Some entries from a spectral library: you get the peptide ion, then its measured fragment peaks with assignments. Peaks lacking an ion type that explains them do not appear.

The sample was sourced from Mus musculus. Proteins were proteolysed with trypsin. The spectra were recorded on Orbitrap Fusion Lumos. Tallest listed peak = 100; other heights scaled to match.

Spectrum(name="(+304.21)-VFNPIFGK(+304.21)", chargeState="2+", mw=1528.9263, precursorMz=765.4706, mz_array=[120.08, 183.15, 211.14, 262.12, 305.21, 325.19, 376.29, 404.28, 451.32, 508.34, 551.35, 637.40, 655.41, 665.39, 762.44, 847.53, 865.54, 875.53, 979.59, 1022.60, 1126.65], intensity_array=[24, 17, 11, 10, 81, 7, 52, 100, 83, 49, 40, 18, 56, 81, 16, 15, 63, 19, 8, 10, 13], ann=["F immonium", "int PI-CO", "int PI", "int FN", "whole tag", "int NPI", "a1", "b1", "y1", "y2", "b2", "a3", "y3", "b3", "b4", "a5", "y5", "b5", "y6", "b6", "y7"])
Match probability: 0.99

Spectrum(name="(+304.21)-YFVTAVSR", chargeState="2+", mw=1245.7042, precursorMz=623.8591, mz_array=[112.09, 120.08, 136.08, 158.09, 175.12, 245.12, 262.15, 305.21, 432.26, 440.28, 468.28, 533.30, 615.34, 632.37, 686.42, 714.41, 779.44, 797.45, 815.46, 868.48, 886.50], intensity_array=[8, 100, 58, 19, 83, 16, 7, 49, 14, 13, 33, 9, 30, 8, 7, 24, 23, 16, 20, 10, 25], ann=["R-NH3 immonium", "F immonium", "Y immonium", "y1-NH3", "y1", "y2-NH3", "y2", "whole tag", "y4", "a1", "b1", "y5", "b2", "y6", "a3", "b3", "y7", "b4-H2O", "b4", "b5-H2O", "b5"])
Match probability: 0.99

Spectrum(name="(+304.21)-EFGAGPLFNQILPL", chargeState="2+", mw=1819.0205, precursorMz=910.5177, mz_array=[120.08, 155.08, 211.14, 214.15, 229.15, 242.15, 243.11, 262.12, 268.17, 305.21, 342.24, 390.18, 406.26, 415.23, 434.26, 472.25, 581.32, 600.31, 638.35, 681.39, 691.37, 709.38, 748.40, 766.40, 863.46, 948.54, 976.54, 1095.61, 1123.61, 1237.65, 1365.71], intensity_array=[20, 3, 6, 2, 48, 3, 8, 6, 2, 6, 3, 3, 2, 2, 15, 2, 8, 2, 18, 8, 4, 31, 4, 100, 15, 14, 41, 6, 8, 8, 13], ann=["F immonium", "int GP", "y2-H2O", "int QI-CO", "y2", "int QI", "int NQ", "int FN", "int GPL", "whole tag", "y3", "int FNQ", "a1", "int GPLF", "b1", "int PLFN", "b2", "int PLFNQ", "b3", "a4", "b4-H2O", "b4", "b5-H2O", "b5", "b6", "a7", "b7", "a8", "b8", "b9", "b10"])
Match probability: 0.99